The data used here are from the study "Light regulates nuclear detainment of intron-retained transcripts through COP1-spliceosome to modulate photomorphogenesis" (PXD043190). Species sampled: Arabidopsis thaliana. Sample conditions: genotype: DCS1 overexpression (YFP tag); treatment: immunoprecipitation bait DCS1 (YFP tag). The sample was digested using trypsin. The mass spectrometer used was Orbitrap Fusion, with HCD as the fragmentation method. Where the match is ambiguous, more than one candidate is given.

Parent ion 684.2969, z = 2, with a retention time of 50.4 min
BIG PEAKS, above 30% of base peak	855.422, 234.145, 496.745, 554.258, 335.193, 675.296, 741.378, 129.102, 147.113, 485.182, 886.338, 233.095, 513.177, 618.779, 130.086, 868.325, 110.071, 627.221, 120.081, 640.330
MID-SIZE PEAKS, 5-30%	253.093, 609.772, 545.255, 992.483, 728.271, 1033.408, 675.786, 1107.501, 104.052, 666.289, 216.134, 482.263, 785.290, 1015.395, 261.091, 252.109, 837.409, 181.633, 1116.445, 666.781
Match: MEDHNTGTFTSK - very high
Modifications: none | Formula: C56H86N16O22S | Precursor error: -2.3 ppm | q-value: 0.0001 | Neutral mass: 1366.579 Da | Residues the ladder does not order: none
Assignments: y1+ +K = 147.113; y2+ +S = 234.145; y3+ +T = 335.193; y4+ +F = 482.263; y6+ +GT = 640.330; y7+ +T = 741.378; y8+ +N = 855.422; y9+ +H = 992.483; y9++ = 496.745; y10+ +D = 1107.501; y10++ = 554.258; y11++ +E = 618.779; b2+ +ME = 261.091; b4+ +DH = 513.177; b5+ +N = 627.221; b6+ +T = 728.271; b7+ +G = 785.290; b8+ +T = 886.338; b9+ +F = 1033.408; y1-H2O+ = 129.102; y1-NH3+ = 130.086; y2-H2O+ = 216.134; y8-H2O+ = 837.409; y10-H2O++ = 545.255; y11-H2O++ = 609.772; b8-H2O+ = 868.325; b9-H2O+ = 1015.395; b10-H2O+ = 1116.445; a2+ = 233.095; a4+ = 485.182; parent-H2O++ = 675.296; parent-NH3++ = 675.786; internal-HN = 252.109; internal-DH = 253.093; immonium M = 104.052; immonium H = 110.071; immonium F = 120.081